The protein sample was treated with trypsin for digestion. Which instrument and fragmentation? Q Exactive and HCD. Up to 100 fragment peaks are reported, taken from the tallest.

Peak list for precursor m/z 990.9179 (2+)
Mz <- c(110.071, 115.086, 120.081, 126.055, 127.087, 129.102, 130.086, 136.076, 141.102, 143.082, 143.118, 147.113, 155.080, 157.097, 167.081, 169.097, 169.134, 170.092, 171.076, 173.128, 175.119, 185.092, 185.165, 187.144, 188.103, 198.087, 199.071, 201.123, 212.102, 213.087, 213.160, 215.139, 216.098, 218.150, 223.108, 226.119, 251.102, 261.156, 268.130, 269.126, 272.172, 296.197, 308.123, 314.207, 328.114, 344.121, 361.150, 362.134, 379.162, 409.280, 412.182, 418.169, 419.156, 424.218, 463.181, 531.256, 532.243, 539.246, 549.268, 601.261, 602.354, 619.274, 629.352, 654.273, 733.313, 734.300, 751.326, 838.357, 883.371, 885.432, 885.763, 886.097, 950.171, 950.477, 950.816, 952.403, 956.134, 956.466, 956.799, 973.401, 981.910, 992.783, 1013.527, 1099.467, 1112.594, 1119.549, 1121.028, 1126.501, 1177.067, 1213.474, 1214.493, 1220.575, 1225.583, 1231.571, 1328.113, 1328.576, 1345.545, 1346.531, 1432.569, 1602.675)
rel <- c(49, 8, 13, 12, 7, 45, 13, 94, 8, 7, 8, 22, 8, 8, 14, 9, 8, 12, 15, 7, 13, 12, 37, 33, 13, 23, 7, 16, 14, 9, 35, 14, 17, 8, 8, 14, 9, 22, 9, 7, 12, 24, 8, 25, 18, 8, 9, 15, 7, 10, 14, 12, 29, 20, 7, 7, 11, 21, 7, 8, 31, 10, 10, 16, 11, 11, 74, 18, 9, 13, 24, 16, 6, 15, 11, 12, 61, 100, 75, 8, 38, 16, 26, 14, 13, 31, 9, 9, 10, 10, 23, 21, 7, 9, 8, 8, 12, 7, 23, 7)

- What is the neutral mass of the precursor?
  The m/z less the proton mass (1.00728), all multiplied by 2, is 1979.821 Da.

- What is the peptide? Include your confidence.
  1) QSYGLSMDFNSPN[+0.9840]DYNK (almost certain)

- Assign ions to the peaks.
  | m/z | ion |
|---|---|
| 120.08 | immonium F |
| 129.10 | y1-H2O |
| 130.09 | y1-NH3 |
| 136.08 | immonium Y |
| 147.11 | y1 |
| 188.10 | a2 |
| 198.09 | b2-H2O |
| 199.07 | b2-NH3 |
| 216.10 | b2 |
| 261.16 | y2 |
| 308.12 | internal SYG |
| 328.11 | internal PN[+0.9840]D |
| 361.15 | b3-H2O |
| 362.13 | b3-NH3 |
| 379.16 | b3 |
| 418.17 | b4-H2O |
| 419.16 | b4-NH3 |
| 424.22 | y3 |
| 531.26 | b5-H2O |
| 532.24 | b5-NH3 |
| 539.25 | y4 |
| 549.27 | b5 |
| 619.27 | b6-NH3 |
| 654.27 | y5 |
| 733.31 | y6-H2O |
| 734.30 | y6-NH3 |
| 751.33 | y6 |
| 838.36 | y7 |
| 883.37 | y15²⁺ |
| 952.40 | y8 |
| 981.91 | prec-H2O²⁺ |
| 1099.47 | y9 |
| 1213.47 | b11-NH3 |
| 1214.49 | y10 |
| 1345.55 | y11 |
| 1432.57 | y12 |
| 1602.68 | y14 |